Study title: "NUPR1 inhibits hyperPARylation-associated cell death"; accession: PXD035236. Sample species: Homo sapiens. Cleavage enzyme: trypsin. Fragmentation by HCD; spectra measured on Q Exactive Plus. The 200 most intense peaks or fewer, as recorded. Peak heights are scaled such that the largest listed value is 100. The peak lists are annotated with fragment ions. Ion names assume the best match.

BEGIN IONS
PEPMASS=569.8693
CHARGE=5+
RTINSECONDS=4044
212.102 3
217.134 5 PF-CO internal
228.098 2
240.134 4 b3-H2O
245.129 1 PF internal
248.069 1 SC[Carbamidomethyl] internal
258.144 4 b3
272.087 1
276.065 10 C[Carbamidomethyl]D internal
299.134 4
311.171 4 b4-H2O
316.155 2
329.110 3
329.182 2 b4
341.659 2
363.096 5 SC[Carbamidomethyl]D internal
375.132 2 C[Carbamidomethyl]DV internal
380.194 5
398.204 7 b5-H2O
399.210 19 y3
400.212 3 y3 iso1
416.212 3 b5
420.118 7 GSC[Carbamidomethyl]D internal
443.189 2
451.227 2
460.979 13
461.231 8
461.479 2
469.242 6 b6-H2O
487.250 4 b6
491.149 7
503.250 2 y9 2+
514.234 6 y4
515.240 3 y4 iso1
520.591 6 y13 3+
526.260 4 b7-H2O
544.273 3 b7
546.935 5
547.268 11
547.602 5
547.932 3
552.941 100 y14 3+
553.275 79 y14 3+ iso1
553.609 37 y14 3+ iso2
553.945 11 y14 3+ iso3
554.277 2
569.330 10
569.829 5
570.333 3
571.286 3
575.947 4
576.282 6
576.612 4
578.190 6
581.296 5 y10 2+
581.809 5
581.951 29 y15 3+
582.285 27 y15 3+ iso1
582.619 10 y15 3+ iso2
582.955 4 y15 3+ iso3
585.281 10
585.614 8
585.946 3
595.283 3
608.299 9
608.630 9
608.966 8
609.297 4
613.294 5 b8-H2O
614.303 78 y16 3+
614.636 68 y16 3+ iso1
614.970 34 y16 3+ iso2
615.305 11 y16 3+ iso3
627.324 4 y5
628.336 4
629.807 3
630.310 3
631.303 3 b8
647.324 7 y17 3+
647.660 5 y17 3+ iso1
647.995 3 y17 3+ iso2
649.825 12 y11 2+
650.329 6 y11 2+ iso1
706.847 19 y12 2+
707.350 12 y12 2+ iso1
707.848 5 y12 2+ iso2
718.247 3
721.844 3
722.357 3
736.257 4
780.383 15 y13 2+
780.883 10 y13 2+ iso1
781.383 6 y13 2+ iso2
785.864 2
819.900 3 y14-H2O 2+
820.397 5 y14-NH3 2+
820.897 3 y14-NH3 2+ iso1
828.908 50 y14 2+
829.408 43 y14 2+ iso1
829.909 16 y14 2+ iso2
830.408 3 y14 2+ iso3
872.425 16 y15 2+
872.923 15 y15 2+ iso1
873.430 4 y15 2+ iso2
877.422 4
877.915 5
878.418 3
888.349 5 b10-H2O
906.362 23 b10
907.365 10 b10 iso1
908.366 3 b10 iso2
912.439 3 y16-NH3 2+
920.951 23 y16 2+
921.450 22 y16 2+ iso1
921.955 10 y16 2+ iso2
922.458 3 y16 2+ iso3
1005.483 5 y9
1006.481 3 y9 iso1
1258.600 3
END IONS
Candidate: VASASAGSC[Carbamidomethyl]DVPSPFNHRPGSHLDSHR (prob. 0.99)
Monoisotopic mass: 2844.3110 Da
Mass error: -0.3 ppm
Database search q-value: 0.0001
Taxon: Homo sapiens
Observed mass: 2844.310 Da
Residues whose order the peaks leave open: V1-S3, C9-D10, P19-H22, S25-R27